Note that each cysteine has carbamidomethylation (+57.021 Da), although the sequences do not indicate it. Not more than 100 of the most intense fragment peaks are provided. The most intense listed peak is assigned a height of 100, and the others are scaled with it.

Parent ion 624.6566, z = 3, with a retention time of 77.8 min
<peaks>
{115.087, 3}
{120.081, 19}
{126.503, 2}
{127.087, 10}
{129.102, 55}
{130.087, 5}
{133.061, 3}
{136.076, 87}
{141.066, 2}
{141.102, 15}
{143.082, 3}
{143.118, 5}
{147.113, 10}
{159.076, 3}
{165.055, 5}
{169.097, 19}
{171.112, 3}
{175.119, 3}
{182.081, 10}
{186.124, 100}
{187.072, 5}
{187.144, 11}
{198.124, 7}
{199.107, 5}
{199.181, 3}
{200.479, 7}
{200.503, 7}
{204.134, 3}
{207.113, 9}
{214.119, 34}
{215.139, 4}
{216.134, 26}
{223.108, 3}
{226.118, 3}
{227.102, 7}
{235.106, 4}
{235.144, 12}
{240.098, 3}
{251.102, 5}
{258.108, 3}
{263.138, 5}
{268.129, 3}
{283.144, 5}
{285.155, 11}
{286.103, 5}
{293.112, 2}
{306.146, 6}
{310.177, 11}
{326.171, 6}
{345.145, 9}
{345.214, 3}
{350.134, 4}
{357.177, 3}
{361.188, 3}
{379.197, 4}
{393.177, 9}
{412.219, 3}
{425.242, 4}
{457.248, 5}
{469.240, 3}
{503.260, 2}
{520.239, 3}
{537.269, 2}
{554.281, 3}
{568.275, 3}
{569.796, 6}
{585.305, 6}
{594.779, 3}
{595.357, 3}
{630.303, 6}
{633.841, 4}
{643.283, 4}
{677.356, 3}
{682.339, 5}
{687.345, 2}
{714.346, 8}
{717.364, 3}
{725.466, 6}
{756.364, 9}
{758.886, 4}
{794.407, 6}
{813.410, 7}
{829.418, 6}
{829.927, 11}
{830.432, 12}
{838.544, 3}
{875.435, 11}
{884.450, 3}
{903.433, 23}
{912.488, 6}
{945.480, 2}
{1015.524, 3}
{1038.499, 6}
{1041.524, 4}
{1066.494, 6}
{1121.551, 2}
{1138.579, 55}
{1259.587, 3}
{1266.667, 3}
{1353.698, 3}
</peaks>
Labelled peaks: 147.113: y1, 310.177: y2, 457.248: y3, 585.305: y4, 714.346: y5, 813.410: y6, 912.488: y7, 1041.524: y8, 1138.579: y9, 569.796: y9^2+, 1266.667: y10, 633.841: y10^2+, 1353.698: y11, 677.356: y11^2+, 758.886: y12^2+, 794.407: y13^2+, 829.927: y14^2+, 214.119: b2, 285.155: b3, 129.102: y1-18, 130.087: y1-17, 568.275: y4-17, 1121.551: y9-17, 268.129: b3-17, 717.364: b7-17, 186.124: a2, 115.087: AA-28 internal, 143.082: AA internal, 143.118: VA-28 internal, 171.112: VA internal, 198.124: SK-18 internal, 199.107: PE-28 internal, 207.113: AY-28 internal, 216.134: SK internal, 223.108: YS-28 internal, 227.102: PE internal, 235.106: AY internal, 240.098: EQ-18 internal, 251.102: YS internal, 258.108: EQ internal, 306.146: AAY internal, 326.171: PEV internal, 357.177: VEQ internal, 361.188: YSK-18 internal, 379.197: YSK internal, 393.177: AAYS internal, 425.242: PEVV internal, 554.281: PEVVE internal, 682.339: PEVVEQ internal, 120.081: immonium F, 136.076: immonium Y, 830.432: y14^2+ iso1
Best hit: NVAAYSKPEVVEQFYK [near certain]
Modified residues: none | Elemental formula: C87H130N20O26 | Theoretical neutral mass: 1870.9465 Da | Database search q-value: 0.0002 | Observed mass: 1870.948 Da

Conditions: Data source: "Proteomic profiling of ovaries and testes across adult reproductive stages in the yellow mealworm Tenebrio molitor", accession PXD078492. The biological source of the sample is Tenebrio molitor. Conditions of this sample: material: ovary; time: 1 days post-eclosion. The protease used was trypsin. Instrument used: Q Exactive HF. Fragmentation used: HCD.